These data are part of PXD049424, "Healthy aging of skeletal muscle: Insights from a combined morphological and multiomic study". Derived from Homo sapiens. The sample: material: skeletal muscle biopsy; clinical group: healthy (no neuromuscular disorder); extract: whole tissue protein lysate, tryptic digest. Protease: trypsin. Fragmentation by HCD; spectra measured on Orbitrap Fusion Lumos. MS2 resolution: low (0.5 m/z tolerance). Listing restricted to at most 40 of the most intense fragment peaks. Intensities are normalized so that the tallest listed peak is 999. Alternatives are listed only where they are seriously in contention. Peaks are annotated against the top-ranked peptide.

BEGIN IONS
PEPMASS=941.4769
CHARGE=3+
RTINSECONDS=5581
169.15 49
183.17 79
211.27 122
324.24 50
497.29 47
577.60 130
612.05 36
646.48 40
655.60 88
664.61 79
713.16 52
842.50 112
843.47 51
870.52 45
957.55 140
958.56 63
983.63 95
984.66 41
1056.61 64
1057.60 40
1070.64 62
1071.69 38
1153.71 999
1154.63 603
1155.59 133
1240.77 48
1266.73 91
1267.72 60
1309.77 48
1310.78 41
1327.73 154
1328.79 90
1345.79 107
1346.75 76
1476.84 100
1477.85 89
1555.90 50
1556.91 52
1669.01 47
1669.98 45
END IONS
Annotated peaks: 1153.71 is y9+, 1154.63 is y9+ 13C, 1327.73 is b12-H2O+, 957.55 is y7+, 577.60 is y9++, 211.27 is y3++, 842.50 is y6+, 1345.79 is b12+, 1476.84 is y12+, 983.63 is b8+, 1266.73 is y10+, 1328.79 is b12-H2O+ 13C, 1477.85 is y12+ 13C, 664.61 is b12-H2O++, 1346.75 is b12+ 13C, 1056.61 is y8+, 958.56 is y7+ 13C, 1070.64 is b9+, 1267.72 is y10+ 13C, 713.16 is b13-H2O++, 1556.91 is b14+ 13C, 843.47 is y6+ 13C, 1555.90 is b14+, 1240.77 is b11-H2O+, 497.29 is b4+, 1669.01 is b15+, 870.52 is b7+, 1669.98 is b15+ 13C, 984.66 is b8+ 13C, 1057.60 is y8+ 13C, 1071.69 is b9+ 13C
Putative peptide: VIFHPEFLSSTSPLLPVDYEEFVR via the M+1 peak [likely]
Precursor neutral mass: 2821.409 Da (M+1 peak)